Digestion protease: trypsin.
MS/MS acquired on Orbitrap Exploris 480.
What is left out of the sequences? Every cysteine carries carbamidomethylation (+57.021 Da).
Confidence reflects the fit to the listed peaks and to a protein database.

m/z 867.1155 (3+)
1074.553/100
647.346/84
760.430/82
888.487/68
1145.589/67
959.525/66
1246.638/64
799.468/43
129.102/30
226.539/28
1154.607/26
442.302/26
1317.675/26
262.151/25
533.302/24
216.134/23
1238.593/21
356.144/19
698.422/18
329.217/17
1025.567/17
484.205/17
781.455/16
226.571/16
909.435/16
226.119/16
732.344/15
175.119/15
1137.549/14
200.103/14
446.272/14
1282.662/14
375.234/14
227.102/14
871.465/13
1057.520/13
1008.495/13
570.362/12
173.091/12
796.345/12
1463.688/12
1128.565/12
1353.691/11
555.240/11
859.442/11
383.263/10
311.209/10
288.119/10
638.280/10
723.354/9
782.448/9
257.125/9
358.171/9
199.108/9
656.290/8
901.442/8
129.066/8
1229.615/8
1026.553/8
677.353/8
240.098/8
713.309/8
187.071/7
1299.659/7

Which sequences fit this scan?
SKLIGAQTPEEQATADAQLNSALSR, 99%

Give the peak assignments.
129.066 is internal GA, 173.091 is internal AT, 175.119 is y1, 187.071 is internal AD, 199.108 is b2-NH3, 200.103 is internal AQ, 216.134 is b2, 227.102 is internal PE, 257.125 is internal GAQ, 262.151 is y2, 288.119 is internal TAD, 311.209 is b3-H2O, 329.217 is b3, 356.144 is internal PEE, 358.171 is internal GAQT, 375.234 is y3, 442.302 is b4, 446.272 is y4, 484.205 is internal PEEQ, 533.302 is y5, 555.240 is internal PEEQA, 570.362 is b6, 647.346 is y6, 656.290 is internal PEEQAT, 677.353 is b13++, 698.422 is b7, 760.430 is y7, 781.455 is b8-H2O, 799.468 is b8, 871.465 is y8-NH3, 888.487 is y8, 959.525 is y9, 1025.567 is b10, 1057.520 is y10-NH3, 1074.553 is y10, 1128.565 is y11-NH3, 1145.589 is y11, 1154.607 is b11, 1229.615 is y12-NH3, 1246.638 is y12, 1282.662 is b12, 1299.659 is y13-H2O, 1317.675 is y13, 1353.691 is b13

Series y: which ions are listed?
y1, y2, y3, y4, y5, y6, y7, y8, y9, y10, y11, y12 and y13.

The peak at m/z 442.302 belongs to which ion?
What appears at m/z 442.302 is b4, namely the first 4 residues (SKLI), charge 1+.